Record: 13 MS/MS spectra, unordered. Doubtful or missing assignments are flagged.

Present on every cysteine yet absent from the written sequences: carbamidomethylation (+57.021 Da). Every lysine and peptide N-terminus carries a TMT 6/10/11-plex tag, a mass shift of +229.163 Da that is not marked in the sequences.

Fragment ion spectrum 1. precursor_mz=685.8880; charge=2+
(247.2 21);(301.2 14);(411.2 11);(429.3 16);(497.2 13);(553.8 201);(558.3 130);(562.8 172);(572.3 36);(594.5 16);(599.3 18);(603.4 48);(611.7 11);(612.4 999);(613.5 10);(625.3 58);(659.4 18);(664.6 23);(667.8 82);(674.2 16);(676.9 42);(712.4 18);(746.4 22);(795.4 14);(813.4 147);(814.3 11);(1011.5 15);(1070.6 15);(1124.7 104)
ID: APQVSTPTLVE
Est. probability: 99%
Could also be: none found
Matched peaks: 247.2: y2, 558.3: y5, 746.4: y7, 301.2: b1, 625.3: b4, 712.4: b5, 813.4: b6, 1124.7: b9, 676.9: precursor-H2O++, 814.3: b6 M+1

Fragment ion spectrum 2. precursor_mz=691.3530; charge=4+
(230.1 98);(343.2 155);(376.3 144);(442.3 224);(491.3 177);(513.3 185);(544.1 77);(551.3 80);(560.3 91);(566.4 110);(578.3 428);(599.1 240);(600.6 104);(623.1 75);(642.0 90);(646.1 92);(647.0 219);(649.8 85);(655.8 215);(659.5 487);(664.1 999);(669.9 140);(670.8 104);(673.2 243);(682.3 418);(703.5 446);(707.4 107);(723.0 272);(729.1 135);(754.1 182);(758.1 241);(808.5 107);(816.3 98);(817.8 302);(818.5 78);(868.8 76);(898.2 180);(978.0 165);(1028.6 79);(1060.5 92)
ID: AEKYNEVLTQCCTESDK
Est. probability: 99%
Could also be: none found
Matched peaks: 376.3: y1, 491.3: y2, 578.3: y3, 707.4: y4, 808.5: y5, 647.0: b7++, 703.5: b8++, 754.1: b9++, 817.8: b10++, 978.0: b12++, 1028.6: b13++, 560.3: y3-H2O, 898.2: b11++ or y13-H2O++

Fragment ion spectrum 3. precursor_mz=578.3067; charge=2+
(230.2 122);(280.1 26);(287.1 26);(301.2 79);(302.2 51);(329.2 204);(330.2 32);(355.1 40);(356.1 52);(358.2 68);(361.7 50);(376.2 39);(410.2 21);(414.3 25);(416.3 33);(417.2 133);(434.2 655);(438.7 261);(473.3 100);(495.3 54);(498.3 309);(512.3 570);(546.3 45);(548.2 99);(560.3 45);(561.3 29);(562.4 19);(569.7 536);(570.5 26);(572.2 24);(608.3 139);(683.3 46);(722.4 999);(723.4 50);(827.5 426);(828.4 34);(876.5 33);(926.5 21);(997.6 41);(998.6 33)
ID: QHLNPGFN
Est. probability: 99%
Could also be: none found
Matched peaks: 280.1: y2, 434.2: y4, 548.2: y5, 358.2: b1, 495.3: b2, 608.3: b3, 722.4: b4, 876.5: b6, 438.7: b6++, 512.3: b7++, 417.2: y4-NH3, 569.7: precursor-H2O++, 723.4: b4 M+1

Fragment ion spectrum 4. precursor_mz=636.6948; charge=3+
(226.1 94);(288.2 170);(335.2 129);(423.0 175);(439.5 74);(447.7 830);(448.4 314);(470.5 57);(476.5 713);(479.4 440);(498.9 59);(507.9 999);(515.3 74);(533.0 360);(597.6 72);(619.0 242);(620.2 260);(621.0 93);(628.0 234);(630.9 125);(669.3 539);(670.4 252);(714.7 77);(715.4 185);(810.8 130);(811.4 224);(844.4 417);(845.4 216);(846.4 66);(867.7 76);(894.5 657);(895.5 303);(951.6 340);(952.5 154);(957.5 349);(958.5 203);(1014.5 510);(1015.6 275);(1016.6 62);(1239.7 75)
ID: N[Deamidated]GISLELGPQPQGVLR
Est. probability: 85%
Could also be: none found
Matched peaks: 288.2: y2, 669.3: y6, 335.2: y6++, 894.5: y8, 447.7: y8++, 951.6: y9, 476.5: y9++, 533.0: y10++, 597.6: y11++, 515.3: b3, 715.4: b5, 844.4: b6, 423.0: b6++, 957.5: b7, 479.4: b7++, 1014.5: b8, 507.9: b8++, 1239.7: b10, 620.2: b10++, 811.4: b14++, 867.7: b15++, 439.5: y8-NH3++, 498.9: b8-H2O++, 630.9: precursor-H2O+++, 670.4: y6 M+1, 845.4: b6 M+1, 895.5: y8 M+1, 952.5: y9 M+1, 958.5: b7 M+1, 1015.6: b8 M+1

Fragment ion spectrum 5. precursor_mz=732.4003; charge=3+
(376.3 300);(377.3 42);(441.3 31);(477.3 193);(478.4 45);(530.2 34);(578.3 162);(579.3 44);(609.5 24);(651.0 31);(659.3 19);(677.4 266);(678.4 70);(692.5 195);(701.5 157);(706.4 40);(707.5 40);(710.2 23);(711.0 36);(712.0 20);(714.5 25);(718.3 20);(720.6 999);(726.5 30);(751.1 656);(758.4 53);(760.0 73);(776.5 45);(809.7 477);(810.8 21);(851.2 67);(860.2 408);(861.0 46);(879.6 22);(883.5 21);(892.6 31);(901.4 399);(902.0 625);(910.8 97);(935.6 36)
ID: WSQQIEESTTVVTTK
Est. probability: 90%
Could also be: none found
Matched peaks: 376.3: y1, 477.3: y2, 578.3: y3, 677.4: y4, 776.5: y5, 760.0: b11++, 809.7: b12++, 860.2: b13++, 910.8: b14++, 758.4: y5-H2O, 701.5: b10-H2O++, 751.1: b11-H2O++, 901.4: b14-H2O++, 377.3: y1 M+1, 478.4: y2 M+1, 579.3: y3 M+1, 678.4: y4 M+1

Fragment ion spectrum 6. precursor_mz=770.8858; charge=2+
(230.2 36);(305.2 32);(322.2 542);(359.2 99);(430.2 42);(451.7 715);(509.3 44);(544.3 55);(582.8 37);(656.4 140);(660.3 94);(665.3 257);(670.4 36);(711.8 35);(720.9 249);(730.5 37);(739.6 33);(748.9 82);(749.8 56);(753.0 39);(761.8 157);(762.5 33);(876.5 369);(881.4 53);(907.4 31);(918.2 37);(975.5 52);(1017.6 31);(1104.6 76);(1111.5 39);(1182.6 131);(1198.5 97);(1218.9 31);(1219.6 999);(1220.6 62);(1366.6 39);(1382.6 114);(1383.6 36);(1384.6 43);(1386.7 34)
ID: LSTETDVEDFR
Est. probability: 99%
Could also be: none found
Matched peaks: 322.2: y2, 665.3: y5, 881.4: y7, 1111.5: y9, 1198.5: y10, 430.2: b2, 660.3: b4, 876.5: b6, 975.5: b7, 1104.6: b8, 1219.6: b9, 1366.6: b10, 305.2: y2-NH3, 761.8: precursor-H2O++, 1220.6: b9 M+1

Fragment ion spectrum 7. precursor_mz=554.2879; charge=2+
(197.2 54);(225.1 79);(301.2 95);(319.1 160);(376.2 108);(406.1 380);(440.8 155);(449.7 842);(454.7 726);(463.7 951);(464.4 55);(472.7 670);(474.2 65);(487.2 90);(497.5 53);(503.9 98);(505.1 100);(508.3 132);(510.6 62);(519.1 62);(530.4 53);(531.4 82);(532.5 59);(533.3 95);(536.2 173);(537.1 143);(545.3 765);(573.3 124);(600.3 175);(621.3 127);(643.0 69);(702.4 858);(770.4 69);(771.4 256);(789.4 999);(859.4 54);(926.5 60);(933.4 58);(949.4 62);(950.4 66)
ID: LMVESHY
Est. probability: 98%
Could also be: none found
Matched peaks: 319.1: y2, 406.1: y3, 474.2: b2, 573.3: b3, 702.4: b4, 789.4: b5, 926.5: b6, 463.7: b6++, 301.2: y2-H2O, 771.4: b5-H2O

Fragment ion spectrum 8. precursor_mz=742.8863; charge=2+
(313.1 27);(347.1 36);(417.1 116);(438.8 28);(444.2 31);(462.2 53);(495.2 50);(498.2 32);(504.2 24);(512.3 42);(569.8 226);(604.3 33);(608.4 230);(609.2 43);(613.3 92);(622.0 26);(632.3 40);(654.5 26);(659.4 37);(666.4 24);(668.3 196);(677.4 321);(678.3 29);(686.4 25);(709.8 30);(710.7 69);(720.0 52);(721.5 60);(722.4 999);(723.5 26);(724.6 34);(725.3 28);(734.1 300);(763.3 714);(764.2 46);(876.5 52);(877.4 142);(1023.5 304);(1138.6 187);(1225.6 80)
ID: QHLNPGFN[Deamidated]SQL
Est. probability: 99%
Could also be: none found
Matched peaks: 347.1: y3, 462.2: y4, 666.4: y6, 763.3: y7, 877.4: y8, 495.2: b2, 608.4: b3, 722.4: b4, 876.5: b6, 1023.5: b7, 512.3: b7++, 1138.6: b8, 569.8: b8++, 1225.6: b9, 613.3: b9++, 677.4: b10++, 444.2: y4-H2O, 668.3: b10-H2O++, 734.1: precursor-H2O++, 723.5: b4 M+1, 764.2: y7 M+1

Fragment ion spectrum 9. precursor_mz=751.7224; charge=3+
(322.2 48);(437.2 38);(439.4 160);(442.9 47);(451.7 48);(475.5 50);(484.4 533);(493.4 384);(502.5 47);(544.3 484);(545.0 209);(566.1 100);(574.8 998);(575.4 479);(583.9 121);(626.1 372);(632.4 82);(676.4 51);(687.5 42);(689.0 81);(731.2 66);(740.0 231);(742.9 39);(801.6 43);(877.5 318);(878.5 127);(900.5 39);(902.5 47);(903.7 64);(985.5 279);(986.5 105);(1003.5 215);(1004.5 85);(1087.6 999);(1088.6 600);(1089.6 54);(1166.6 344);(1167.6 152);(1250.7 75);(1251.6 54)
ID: ALSADNTTYPLPETLDFR
Est. probability: 90%
Could also be: none found
Matched peaks: 322.2: y2, 437.2: y3, 877.5: y7, 439.4: y7++, 1087.6: y9, 544.3: y9++, 1250.7: y10, 626.1: y10++, 676.4: y11++, 687.5: b5, 801.6: b6, 902.5: b7, 451.7: b7++, 1003.5: b8, 1166.6: b9, 583.9: b9++, 632.4: b10++, 689.0: b11++, 985.5: b8-H2O, 574.8: b9-H2O++, 878.5: y7 M+1, 1004.5: b8 M+1, 1088.6: y9 M+1, 1167.6: b9 M+1, 1251.6: y10 M+1

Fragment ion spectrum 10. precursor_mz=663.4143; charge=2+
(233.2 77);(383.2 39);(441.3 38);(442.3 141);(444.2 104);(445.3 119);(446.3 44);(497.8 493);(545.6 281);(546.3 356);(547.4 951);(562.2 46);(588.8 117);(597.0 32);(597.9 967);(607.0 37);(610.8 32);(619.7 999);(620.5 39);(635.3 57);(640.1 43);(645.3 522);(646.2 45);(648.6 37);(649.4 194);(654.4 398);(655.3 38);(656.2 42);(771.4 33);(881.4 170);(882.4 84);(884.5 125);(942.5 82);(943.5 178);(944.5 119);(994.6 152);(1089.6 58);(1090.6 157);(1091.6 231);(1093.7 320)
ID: LVPVDQIVTL
Est. probability: 80%
Could also be: none found
Matched peaks: 233.2: y2, 445.3: y4, 884.5: y8, 442.3: b2, 881.4: b6, 994.6: b7, 1093.7: b8, 654.4: precursor-H2O++, 446.3: y4 M+1, 882.4: b6 M+1

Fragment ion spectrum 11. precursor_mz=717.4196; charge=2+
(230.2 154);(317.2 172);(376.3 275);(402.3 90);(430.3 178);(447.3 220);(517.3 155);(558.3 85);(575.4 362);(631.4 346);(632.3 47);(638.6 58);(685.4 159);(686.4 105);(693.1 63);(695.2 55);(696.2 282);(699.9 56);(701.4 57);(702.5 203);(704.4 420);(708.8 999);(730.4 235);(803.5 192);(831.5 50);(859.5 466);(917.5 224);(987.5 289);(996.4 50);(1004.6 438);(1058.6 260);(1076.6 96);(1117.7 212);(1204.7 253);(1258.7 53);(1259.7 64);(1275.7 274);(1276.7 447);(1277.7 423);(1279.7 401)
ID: SLSNVEQAK
Est. probability: 99%
Could also be: none found
Matched peaks: 376.3: y1, 447.3: y2, 575.4: y3, 704.4: y4, 803.5: y5, 917.5: y6, 1004.6: y7, 1117.7: y8, 317.2: b1, 430.3: b2, 517.3: b3, 631.4: b4, 730.4: b5, 859.5: b6, 987.5: b7, 1058.6: b8, 558.3: y3-NH3, 402.3: a2, 702.5: a5, 831.5: a6, 708.8: precursor-H2O++, 632.3: b4 M+1

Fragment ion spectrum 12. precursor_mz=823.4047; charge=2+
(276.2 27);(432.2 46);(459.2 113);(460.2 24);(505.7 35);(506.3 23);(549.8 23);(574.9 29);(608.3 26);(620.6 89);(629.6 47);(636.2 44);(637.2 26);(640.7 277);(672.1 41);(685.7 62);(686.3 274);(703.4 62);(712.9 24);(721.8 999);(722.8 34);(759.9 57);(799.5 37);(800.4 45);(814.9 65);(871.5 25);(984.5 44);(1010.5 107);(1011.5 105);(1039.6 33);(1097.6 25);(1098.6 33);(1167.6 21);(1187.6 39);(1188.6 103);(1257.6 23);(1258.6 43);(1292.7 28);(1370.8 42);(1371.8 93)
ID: TQPPEDISCIAW
Est. probability: 80%
Could also be: none found
Matched peaks: 276.2: y2, 636.2: y5, 1187.6: y10, 459.2: b2, 1010.5: b7, 1097.6: b8, 1257.6: b9, 1370.8: b10, 460.2: b2 M+1

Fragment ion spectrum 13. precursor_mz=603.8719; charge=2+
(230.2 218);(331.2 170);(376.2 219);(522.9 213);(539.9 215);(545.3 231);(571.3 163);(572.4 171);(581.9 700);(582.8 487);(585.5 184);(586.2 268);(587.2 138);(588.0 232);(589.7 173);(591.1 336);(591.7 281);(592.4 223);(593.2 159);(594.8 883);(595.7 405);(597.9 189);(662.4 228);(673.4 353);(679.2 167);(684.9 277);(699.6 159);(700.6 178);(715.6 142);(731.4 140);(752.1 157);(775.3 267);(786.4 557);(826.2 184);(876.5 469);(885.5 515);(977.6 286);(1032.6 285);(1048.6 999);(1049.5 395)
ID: TTIAGLVFR
Est. probability: 99%
Could also be: none found
Matched peaks: 662.4: y6, 876.5: y8, 331.2: b1, 545.3: b3, 673.4: b5, 786.4: b6, 885.5: b7, 1032.6: b8, 594.8: precursor-H2O++

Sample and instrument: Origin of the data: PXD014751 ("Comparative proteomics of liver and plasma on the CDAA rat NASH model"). The material is from Rattus norvegicus. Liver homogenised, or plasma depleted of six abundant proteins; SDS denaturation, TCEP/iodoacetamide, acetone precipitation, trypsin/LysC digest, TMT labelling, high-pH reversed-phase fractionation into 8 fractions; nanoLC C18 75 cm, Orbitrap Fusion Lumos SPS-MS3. Sample conditions: strain: Han Wistar (RjHan:WI); time: 12 weeks on diet; diet: CDAA and CSAA animals mixed in one TMT plex. The proteins had been digested by trypsin. The mass spectrometer used was Orbitrap Fusion Lumos, with CID as the fragmentation method. Expect fragment mass errors of up to 0.5 m/z.